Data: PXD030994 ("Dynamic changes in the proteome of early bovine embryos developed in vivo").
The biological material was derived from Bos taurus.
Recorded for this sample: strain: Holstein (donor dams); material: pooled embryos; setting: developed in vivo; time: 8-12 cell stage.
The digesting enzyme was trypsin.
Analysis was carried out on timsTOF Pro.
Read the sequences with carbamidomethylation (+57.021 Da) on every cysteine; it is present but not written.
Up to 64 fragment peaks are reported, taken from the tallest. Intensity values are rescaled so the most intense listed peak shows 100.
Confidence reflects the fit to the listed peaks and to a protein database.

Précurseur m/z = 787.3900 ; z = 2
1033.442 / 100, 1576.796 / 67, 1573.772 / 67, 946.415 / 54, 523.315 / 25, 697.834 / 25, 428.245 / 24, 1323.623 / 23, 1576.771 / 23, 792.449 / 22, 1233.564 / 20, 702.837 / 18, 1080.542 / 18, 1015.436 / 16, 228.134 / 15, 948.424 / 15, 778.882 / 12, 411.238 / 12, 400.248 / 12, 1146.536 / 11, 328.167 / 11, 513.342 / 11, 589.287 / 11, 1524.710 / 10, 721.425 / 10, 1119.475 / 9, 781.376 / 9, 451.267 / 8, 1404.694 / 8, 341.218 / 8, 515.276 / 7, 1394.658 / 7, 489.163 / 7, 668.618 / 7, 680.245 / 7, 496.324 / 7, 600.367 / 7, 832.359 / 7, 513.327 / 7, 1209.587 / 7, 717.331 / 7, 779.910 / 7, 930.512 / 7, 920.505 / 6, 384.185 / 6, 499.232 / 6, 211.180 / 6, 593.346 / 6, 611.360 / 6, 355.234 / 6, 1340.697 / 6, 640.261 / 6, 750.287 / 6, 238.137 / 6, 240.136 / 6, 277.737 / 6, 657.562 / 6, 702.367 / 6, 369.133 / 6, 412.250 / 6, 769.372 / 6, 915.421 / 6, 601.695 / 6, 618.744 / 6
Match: GLGLSLSGGDQEDAVR
Confidence: probable, 90%
Mods: none
Formula: C64H108N20O26
Theoretical neutral mass: 1572.7744 Da
Error: -5.7 ppm
Protein: N-acetyl-D-glucosamine kinase (NAGK, Q3SZM9)
Protein's organism: Bos taurus
Precursor neutral mass: 1572.765 Da
Peak annotations: 228.134 = b3; 341.218 = b4; 428.245 = b5; 523.315 = b6-H2O; 589.287 = y5; 778.882 = parent-NH3^2; 832.359 = y7; 946.415 = y9; 1015.436 = y10-H2O; 1033.442 = y10; 1146.536 = y11; 1233.564 = y12; 1573.772 = parent